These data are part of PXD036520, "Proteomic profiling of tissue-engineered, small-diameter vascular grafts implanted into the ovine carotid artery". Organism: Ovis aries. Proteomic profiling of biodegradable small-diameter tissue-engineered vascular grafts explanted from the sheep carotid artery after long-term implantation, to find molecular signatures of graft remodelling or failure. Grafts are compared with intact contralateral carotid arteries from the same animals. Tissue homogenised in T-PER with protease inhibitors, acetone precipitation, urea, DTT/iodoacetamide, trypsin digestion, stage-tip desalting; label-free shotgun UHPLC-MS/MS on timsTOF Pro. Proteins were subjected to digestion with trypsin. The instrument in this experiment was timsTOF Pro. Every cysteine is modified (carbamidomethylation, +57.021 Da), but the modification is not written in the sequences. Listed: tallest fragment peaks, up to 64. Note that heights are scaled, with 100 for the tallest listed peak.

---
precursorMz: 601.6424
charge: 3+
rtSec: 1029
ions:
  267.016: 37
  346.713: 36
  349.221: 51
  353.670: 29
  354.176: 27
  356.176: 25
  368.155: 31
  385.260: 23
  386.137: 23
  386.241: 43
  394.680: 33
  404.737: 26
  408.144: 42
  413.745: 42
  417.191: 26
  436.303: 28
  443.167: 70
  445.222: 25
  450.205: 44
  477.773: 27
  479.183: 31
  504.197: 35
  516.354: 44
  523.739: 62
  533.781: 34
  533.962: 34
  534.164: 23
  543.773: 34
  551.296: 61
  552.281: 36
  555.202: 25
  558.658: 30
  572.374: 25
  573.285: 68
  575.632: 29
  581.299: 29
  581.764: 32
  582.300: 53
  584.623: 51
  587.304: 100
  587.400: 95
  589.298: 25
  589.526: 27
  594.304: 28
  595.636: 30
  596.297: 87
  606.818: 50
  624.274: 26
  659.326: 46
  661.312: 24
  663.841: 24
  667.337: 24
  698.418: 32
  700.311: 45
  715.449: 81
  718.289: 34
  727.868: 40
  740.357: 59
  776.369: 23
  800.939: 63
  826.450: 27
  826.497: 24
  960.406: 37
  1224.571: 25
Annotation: y3-H2O at 385.260, y3-NH3 at 386.241, y7-NH3 2+ at 413.745, b3-NH3 at 443.167, y8-H2O 2+ at 477.773, y4 at 516.354, y9 2+ at 551.296, b4 at 573.285, precursor-H2O 3+ at 595.636, y10-H2O 2+ at 606.818, y11-NH3 2+ at 663.841, y6-NH3 at 698.418, y6 at 715.449, b7 at 960.406
Call: CK[Carbamyl]QLEEEQQALQKK
Reliability: 15%
Next best: [Carbamyl]-CKQLEEEQQALQKK - 15%; something unlisted - 70%
The peaks do not settle the modification site.
Precursor neutral mass: 1801.905 Da